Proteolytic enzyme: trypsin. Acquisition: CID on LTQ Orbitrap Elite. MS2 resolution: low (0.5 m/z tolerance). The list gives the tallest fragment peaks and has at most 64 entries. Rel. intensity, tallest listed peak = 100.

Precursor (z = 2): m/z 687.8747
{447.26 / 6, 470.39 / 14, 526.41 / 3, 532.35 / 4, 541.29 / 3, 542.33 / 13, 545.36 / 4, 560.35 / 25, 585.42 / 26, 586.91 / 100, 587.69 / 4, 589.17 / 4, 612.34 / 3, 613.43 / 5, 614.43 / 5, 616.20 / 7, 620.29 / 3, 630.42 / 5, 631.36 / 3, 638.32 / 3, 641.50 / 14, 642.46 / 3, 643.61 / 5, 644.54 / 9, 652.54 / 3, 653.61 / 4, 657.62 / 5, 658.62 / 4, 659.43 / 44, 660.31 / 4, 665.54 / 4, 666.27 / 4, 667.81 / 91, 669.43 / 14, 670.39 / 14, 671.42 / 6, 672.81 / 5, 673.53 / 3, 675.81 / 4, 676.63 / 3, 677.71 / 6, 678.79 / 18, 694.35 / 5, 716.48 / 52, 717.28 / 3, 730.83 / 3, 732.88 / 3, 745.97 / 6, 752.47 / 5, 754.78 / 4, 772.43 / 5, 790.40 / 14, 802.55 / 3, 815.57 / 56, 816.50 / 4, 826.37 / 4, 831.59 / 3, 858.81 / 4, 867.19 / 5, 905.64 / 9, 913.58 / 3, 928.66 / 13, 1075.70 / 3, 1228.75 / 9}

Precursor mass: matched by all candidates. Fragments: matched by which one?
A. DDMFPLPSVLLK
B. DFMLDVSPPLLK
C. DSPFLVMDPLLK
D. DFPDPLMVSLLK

C.

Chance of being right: 0.99
Explained peaks:
m/z 447.26: b4
m/z 470.39: y4
m/z 532.35: a5
m/z 542.33: b5-H2O
m/z 560.35: b5
m/z 585.42: y5
m/z 586.91: y10++
m/z 630.42: y11++
m/z 641.50: b6-H2O
m/z 642.46: b6-H2O isotope
m/z 659.43: b6
m/z 660.31: b6 isotope
m/z 678.79: parent-H2O++
m/z 716.48: y6
m/z 717.28: y6 isotope
m/z 772.43: b7-H2O
m/z 790.40: b7
m/z 815.57: y7
m/z 816.50: y7 isotope
m/z 905.64: b8
m/z 928.66: y8
m/z 1075.70: y9
m/z 1228.75: b11